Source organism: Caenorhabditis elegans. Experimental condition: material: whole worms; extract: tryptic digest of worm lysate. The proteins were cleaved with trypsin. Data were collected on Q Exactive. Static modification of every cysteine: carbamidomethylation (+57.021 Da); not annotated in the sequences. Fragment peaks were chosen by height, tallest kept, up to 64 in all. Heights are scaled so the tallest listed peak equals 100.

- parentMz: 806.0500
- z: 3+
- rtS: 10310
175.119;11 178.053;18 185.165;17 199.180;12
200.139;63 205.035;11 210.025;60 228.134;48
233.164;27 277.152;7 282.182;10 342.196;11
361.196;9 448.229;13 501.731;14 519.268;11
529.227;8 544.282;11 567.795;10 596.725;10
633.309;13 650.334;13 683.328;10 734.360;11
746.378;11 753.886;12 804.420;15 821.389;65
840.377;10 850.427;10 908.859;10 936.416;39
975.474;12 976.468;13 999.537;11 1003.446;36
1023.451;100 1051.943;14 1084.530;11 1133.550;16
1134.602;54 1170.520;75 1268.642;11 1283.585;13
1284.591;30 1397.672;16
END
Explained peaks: y(1) 175.119; y(2) 361.196; y(3) 448.229; y(4) 519.268; y(5) 633.309; y(6) 734.360; y(7) 821.389; y(8) 936.416; y(9) 1023.451; y(10) 1170.520; y(11) 1283.585; b(2) 228.134; b(5) 529.227; b(10) 1133.550; b(8)-NH3 840.377; b(9)-NH3 1003.446; a(2) 200.139; int YI 277.152
Top candidate: NIADDNITYILFSDSTNASWR - 0.99
Mods: none
Elemental formula: C106H158N28O37
Calculated mass: 2415.1343 Da
Mass error: -2.5 ppm
Bonds covered: 13 of 20
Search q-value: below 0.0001
From protein: MYG1 protein C27H6.8 (C27H6.8, O17606)
Species: Caenorhabditis elegans
Precursor neutral mass: 2415.128 Da